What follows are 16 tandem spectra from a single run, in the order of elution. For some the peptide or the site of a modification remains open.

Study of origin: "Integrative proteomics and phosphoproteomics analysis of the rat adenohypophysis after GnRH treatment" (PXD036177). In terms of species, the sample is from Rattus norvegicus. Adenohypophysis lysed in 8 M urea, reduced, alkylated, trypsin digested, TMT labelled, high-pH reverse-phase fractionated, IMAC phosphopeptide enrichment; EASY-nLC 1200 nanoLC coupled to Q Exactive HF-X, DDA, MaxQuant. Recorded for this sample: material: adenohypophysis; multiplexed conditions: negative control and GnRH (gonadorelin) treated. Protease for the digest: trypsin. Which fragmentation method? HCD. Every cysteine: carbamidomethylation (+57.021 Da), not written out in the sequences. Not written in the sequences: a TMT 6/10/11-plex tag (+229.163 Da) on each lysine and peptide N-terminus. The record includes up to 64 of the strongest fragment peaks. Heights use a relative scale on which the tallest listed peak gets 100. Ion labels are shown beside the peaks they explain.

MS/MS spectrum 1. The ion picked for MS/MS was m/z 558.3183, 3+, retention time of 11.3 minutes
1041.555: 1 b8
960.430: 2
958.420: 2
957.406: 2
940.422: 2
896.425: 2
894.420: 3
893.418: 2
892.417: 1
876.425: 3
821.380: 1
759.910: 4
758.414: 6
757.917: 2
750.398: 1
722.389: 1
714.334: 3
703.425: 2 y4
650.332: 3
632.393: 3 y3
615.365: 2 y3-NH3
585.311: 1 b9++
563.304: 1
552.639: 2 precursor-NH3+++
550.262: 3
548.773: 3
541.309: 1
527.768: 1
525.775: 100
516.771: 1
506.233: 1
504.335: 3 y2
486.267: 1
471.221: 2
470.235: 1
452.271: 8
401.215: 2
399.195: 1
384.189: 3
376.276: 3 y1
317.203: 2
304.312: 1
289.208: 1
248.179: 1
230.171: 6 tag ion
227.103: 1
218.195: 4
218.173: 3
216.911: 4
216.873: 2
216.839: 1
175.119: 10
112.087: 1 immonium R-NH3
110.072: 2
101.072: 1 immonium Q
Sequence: GRPEETAAQQK
Confidence: fairly confident, 90%
Elemental formula: C65[13C]8H123N19[15N]2O23 | Cleavages seen: 4 of 10 | Species: Rattus norvegicus | Order taken from the database: G1-A7

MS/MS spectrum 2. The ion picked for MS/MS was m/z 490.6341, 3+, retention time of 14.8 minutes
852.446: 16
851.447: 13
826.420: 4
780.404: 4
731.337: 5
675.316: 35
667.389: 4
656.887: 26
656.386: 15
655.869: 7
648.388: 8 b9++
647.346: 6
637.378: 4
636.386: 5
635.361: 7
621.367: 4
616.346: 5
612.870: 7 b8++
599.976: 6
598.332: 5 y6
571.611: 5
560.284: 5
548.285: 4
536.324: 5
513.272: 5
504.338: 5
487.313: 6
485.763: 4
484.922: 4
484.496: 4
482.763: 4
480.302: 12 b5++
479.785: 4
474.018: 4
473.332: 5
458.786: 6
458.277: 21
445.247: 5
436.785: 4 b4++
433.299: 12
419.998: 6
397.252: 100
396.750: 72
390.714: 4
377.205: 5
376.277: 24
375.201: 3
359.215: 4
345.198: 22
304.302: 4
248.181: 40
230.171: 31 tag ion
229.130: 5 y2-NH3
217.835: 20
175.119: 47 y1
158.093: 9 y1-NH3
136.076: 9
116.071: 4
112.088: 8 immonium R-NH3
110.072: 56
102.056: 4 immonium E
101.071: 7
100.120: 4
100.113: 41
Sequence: GKVESPPAAR
Confidence: fairly confident, 90%
Elemental formula: C59[13C]8H114N16[15N]2O18 | Cleavages seen: 4 of 9 | Order taken from the database: G1-E4, P6-A8

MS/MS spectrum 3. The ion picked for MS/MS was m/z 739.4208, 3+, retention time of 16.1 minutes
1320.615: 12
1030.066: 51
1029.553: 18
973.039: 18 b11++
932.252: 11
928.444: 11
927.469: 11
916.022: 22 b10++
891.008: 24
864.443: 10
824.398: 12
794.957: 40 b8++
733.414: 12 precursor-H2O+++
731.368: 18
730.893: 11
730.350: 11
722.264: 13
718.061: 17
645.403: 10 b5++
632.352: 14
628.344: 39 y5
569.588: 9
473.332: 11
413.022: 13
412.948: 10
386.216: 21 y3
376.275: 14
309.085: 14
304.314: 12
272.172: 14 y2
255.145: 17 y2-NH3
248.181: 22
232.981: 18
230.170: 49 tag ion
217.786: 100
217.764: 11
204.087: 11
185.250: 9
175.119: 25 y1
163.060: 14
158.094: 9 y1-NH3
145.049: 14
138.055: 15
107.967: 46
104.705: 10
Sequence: KKGCQPSDIENPR
Confidence: fairly confident, 90%
Elemental formula: C86[13C]12H165N24[15N]3O28S | Cleavages seen: 5 of 12 | Species: Rattus norvegicus | Order taken from the database: K1-Q5, P6-D8, I9-E10

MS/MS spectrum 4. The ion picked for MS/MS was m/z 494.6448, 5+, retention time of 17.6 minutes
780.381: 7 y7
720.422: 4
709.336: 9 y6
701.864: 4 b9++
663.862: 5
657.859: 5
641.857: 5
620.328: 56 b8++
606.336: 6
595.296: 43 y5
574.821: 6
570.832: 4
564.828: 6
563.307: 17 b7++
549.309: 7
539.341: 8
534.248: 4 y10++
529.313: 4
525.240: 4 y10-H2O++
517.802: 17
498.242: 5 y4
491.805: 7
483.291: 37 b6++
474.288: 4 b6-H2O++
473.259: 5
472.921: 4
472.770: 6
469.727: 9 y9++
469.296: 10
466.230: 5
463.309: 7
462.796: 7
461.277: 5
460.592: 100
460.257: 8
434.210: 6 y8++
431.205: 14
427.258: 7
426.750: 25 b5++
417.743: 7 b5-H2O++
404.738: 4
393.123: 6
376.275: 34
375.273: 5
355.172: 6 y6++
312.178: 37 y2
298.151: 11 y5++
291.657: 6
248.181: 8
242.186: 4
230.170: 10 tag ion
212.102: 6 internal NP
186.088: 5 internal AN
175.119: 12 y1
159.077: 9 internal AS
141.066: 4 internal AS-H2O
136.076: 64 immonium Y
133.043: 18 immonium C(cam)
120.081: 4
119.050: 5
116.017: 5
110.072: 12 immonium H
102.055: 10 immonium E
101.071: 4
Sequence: RHEVTICNYEASANPADHR
Confidence: confident, 99%
Elemental formula: C100[13C]4H162N33[15N]O34S | Cleavages seen: 13 of 18 | Order taken from the database: R1-T5, A16-D17

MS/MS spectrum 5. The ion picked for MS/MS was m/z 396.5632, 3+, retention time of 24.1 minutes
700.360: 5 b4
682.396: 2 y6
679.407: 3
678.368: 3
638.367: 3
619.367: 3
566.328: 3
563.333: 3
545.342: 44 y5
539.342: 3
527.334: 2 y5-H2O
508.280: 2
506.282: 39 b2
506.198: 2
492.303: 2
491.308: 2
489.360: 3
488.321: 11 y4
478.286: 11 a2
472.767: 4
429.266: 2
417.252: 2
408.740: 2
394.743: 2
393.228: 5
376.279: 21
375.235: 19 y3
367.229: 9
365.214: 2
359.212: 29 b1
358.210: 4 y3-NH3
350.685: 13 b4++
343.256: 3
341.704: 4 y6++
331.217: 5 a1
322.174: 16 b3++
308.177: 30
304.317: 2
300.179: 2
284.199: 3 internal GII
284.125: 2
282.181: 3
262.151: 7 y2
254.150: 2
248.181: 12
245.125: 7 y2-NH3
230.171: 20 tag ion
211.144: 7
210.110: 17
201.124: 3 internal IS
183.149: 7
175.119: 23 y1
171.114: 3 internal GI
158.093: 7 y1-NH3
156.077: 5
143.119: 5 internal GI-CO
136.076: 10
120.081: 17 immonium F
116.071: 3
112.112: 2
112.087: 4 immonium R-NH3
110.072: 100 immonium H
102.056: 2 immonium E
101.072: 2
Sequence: EFHGIISR
Confidence: confident, 99%
Elemental formula: C51[13C]4H87N14[15N]O14 | Cleavages seen: 7 of 7 | Species: Rattus norvegicus | Order taken from the database: none

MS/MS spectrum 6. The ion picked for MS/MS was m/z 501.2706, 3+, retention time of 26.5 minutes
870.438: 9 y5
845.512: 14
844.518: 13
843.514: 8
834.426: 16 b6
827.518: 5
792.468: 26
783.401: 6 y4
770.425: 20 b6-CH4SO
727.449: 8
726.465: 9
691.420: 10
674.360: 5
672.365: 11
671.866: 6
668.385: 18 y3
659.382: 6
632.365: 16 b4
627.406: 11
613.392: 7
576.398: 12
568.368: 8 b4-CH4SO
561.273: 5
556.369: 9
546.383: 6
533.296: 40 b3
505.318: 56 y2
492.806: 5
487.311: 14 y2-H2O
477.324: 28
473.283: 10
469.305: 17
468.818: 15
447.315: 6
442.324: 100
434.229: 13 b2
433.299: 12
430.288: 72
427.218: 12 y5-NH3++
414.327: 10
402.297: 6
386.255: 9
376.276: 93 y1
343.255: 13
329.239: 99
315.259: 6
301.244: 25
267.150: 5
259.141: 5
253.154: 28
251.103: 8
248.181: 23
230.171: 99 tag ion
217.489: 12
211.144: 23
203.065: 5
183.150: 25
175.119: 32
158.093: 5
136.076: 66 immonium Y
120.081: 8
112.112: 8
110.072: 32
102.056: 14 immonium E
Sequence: M(ox)GVVSDYEK
Confidence: confident, 99%
Elemental formula: C60[13C]8H110N12[15N]2O21S | Cleavages seen: 7 of 8 | Species: Rattus norvegicus | Order taken from the database: M1-G2

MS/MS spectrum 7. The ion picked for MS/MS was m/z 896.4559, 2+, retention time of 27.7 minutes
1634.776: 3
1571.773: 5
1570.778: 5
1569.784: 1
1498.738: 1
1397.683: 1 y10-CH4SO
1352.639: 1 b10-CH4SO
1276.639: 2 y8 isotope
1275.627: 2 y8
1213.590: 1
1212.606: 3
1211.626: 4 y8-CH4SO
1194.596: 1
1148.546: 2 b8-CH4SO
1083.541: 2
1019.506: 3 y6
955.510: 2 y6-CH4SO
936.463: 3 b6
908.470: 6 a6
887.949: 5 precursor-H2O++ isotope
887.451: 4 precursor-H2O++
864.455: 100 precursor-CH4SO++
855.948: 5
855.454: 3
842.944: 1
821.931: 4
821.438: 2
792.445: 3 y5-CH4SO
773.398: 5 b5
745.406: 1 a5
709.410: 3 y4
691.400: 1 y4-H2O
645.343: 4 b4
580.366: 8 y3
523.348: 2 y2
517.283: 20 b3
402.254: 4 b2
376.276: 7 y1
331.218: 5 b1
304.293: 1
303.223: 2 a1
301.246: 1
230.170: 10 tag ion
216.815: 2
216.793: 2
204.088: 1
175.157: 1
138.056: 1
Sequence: TADQQYM(ox)EGFK
Confidence: confident, 99%
Elemental formula: C73[13C]8H124N16[15N]2O25S | Cleavages seen: 10 of 10 | Species: Rattus norvegicus | Order taken from the database: none

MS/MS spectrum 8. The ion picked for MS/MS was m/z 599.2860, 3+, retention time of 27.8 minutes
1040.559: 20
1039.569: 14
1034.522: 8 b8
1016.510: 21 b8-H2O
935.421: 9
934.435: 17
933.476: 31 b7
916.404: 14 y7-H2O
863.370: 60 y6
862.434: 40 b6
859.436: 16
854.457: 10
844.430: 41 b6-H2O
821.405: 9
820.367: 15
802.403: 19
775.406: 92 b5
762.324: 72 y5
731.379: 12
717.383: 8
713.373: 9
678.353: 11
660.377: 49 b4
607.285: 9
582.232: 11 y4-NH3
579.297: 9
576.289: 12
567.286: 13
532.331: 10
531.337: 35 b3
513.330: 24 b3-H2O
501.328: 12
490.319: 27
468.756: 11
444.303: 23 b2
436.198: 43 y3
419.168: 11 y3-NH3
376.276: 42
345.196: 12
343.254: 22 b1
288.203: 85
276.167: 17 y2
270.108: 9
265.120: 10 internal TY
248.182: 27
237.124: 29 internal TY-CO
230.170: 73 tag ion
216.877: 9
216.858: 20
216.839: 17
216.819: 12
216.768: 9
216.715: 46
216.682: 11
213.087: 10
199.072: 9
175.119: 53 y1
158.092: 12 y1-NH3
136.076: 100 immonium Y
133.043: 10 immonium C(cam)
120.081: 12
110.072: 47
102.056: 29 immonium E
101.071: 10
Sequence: LTSEDSATYYCTR
Confidence: confident, 99%
Elemental formula: C73[13C]4H119N18[15N]O28S | Cleavages seen: 11 of 12 | Species: Rattus norvegicus | Order taken from the database: none

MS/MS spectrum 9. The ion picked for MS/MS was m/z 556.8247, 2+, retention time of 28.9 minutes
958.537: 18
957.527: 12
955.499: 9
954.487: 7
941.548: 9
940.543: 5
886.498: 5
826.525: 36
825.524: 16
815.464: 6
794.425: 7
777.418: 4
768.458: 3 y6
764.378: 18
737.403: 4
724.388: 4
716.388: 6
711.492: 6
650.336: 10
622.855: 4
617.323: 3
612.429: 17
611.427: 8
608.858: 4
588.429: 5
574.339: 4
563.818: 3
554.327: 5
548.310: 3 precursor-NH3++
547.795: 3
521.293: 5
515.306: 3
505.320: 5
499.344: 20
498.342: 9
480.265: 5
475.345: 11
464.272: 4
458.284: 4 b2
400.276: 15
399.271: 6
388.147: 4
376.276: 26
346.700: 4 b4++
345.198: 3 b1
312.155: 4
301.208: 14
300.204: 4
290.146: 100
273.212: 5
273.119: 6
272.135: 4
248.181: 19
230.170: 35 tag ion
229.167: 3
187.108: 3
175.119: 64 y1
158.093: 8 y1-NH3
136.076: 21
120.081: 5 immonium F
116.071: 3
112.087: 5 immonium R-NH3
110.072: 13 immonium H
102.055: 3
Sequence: DLPHFVR
Confidence: fairly confident, 90%
Elemental formula: C49[13C]4H82N13[15N]O12 | Cleavages seen: 4 of 6 | Species: Rattus norvegicus | Order taken from the database: P3-H4, F5-V6

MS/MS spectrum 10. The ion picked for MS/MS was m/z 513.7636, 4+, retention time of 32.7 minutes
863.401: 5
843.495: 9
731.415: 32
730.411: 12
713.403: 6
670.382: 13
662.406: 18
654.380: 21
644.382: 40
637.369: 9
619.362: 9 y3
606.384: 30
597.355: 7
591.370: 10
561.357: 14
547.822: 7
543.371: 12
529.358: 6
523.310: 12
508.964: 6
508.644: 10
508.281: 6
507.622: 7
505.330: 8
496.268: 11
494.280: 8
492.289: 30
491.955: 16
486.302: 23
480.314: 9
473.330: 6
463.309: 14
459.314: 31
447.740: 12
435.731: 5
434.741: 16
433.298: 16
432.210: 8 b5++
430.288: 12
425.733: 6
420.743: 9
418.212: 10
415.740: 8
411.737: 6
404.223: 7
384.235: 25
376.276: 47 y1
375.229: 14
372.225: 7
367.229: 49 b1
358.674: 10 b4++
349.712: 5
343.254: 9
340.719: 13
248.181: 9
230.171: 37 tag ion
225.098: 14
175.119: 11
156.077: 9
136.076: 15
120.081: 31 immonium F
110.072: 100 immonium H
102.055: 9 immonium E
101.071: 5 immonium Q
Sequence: HMM(ox)AFIEQEANEK
Confidence: tentative, 60%
Alternatives: HM(ox)MAFIEQEANEK, doubtful, 30%

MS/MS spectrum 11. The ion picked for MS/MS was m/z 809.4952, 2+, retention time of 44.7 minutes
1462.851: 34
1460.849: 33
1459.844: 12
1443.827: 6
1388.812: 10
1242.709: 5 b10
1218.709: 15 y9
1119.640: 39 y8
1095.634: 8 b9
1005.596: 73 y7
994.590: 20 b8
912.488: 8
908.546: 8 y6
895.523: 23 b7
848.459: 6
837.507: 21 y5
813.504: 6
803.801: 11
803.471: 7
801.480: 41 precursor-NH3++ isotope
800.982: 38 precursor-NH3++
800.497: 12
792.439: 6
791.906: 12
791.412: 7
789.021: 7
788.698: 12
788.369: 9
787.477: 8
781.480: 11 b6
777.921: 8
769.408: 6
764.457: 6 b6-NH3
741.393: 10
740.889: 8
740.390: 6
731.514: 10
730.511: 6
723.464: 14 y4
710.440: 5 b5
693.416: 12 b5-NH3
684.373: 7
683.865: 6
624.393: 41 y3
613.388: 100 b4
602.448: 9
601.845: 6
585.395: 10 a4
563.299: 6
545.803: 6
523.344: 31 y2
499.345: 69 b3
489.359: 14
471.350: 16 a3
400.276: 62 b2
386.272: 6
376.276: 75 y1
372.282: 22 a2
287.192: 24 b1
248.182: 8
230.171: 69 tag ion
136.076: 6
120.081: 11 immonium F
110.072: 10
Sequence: GLVNPANVTFK
Confidence: confident, 99%
Elemental formula: C69[13C]8H126N16[15N]2O19 | Cleavages seen: 10 of 10 | Species: Rattus norvegicus | Order taken from the database: none

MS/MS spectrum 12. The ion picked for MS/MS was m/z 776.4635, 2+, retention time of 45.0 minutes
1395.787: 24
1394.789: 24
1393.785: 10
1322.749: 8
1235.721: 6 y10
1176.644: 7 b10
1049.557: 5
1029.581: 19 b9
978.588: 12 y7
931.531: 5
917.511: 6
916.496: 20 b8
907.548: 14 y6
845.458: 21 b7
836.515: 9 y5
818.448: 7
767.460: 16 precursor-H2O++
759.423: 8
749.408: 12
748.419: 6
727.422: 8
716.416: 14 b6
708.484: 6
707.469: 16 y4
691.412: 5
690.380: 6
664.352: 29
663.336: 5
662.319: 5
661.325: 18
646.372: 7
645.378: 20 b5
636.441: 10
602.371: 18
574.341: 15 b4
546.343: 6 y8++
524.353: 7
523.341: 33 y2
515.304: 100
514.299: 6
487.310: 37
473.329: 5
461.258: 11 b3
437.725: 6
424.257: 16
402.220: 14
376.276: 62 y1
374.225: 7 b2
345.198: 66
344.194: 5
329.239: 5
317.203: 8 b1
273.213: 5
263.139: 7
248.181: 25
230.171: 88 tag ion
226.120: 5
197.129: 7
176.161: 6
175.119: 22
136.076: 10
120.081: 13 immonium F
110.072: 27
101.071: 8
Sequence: SGSLAAEAIFK
Confidence: confident, 99%
Elemental formula: C65[13C]8H120N14[15N]2O20 | Cleavages seen: 10 of 10 | Species: Rattus norvegicus | Order taken from the database: none

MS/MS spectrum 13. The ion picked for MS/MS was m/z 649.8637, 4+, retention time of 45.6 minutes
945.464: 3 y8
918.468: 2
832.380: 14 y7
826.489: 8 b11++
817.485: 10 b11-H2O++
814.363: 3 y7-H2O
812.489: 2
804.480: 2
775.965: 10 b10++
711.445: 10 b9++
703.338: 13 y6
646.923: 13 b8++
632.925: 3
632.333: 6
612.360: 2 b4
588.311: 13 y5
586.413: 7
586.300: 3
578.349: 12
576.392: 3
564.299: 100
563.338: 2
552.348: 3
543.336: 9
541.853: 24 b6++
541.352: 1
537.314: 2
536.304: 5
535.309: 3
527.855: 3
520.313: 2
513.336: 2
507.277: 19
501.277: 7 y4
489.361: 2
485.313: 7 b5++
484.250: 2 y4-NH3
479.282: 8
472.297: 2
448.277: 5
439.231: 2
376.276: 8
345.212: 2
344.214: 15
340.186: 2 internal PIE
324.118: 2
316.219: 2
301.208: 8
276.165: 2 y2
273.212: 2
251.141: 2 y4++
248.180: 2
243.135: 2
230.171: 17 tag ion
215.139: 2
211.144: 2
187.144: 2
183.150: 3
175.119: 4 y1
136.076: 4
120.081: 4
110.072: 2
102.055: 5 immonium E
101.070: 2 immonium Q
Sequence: PGIDKLPIEETLEDSPQTR
Confidence: confident, 99%
Elemental formula: C108[13C]8H192N26[15N]2O38 | Cleavages seen: 13 of 18 | Species: Rattus norvegicus | Order taken from the database: P1-D4, P7-I8, P16-Q17

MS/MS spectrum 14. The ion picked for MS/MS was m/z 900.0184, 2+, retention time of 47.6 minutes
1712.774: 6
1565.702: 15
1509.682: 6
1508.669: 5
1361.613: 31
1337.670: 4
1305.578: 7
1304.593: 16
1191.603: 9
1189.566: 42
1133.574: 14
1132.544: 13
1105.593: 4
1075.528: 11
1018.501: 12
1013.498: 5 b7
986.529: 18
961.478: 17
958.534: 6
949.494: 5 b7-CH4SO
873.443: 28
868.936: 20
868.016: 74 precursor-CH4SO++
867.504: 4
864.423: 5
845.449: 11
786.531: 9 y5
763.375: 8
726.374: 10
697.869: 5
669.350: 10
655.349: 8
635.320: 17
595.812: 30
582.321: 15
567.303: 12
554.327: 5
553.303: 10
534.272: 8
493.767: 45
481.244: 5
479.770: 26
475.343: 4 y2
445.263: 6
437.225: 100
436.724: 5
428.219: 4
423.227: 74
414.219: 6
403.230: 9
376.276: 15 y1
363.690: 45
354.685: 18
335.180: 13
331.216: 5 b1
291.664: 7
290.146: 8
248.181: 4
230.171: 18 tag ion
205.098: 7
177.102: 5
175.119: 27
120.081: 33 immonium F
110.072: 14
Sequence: TMGVM(ox)FTPLTVK
Confidence: tentative, 60%
Alternatives: TM(ox)GVMFTPLTVK, doubtful, 25%
Further peaks fit a co-eluting peptide: TNHSGFLFGFGDGGGGPTQTMLDR, charge 3, m/z 900.10; its peaks: y1 175.119, y2 290.146, y3 403.230, b2 445.263, y4 534.272, b3 582.321, y5 635.320, b4 669.350, b5 726.374, y6 763.375, y7 864.423, b6 873.443, y8 961.478, b7 986.529, y9 1018.501, y11 1132.544, y12 1189.566, y13 1304.593, y14 1361.613, y15 1508.669, y16 1565.702, y17 1712.774

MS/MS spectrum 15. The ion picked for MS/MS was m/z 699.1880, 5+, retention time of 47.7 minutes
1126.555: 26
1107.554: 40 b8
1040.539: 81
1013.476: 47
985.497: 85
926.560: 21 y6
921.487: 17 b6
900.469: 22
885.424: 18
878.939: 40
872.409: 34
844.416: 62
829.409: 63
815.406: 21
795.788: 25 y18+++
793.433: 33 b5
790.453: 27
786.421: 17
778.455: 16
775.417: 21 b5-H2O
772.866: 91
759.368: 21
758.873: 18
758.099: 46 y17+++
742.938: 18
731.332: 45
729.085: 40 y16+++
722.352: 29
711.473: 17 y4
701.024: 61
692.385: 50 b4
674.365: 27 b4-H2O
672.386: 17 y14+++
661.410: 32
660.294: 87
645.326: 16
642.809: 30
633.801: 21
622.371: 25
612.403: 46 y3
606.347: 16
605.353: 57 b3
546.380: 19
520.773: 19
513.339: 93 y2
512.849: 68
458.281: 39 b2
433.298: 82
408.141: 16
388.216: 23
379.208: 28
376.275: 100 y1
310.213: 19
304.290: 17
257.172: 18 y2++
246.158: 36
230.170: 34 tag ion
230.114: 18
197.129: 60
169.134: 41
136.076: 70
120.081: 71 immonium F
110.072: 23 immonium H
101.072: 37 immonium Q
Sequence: EVFSTQADLSGITGDKDLMVSQVVHK
Confidence: confident, 99%
Elemental formula: C145[13C]12H258N35[15N]3O48S | Cleavages seen: 14 of 25 | Order taken from the database: E1-V2, A7-D8, G11-I12, T13-V20, S21-Q22
Further peaks fit a co-eluting peptide: FNDEHIPDSPYLVPVIAPSDDAR, charge 4, m/z 699.86; its peaks: y2 246.158, y6 660.294, y7 731.332, y8 844.416, b5 872.409, b6 985.497, y10 1040.539

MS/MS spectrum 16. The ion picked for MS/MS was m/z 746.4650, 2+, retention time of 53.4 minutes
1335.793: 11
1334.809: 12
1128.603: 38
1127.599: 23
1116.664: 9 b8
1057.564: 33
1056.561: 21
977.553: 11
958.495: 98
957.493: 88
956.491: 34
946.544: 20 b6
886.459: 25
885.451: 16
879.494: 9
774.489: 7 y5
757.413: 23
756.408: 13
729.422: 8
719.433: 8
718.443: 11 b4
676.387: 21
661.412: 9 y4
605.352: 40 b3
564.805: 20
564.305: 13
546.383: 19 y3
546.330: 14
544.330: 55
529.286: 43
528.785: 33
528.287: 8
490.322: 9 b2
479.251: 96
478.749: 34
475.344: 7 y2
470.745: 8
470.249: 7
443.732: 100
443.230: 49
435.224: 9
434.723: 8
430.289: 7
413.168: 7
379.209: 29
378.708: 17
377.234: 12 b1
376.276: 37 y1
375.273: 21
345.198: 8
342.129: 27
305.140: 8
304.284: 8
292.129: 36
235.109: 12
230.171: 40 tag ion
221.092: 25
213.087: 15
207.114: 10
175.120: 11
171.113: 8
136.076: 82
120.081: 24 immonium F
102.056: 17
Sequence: FLDIIDAVK
Confidence: fairly confident, 90%
Elemental formula: C65[13C]8H120N12[15N]2O18 | Cleavages seen: 8 of 8 | Species: Rattus norvegicus | Order taken from the database: none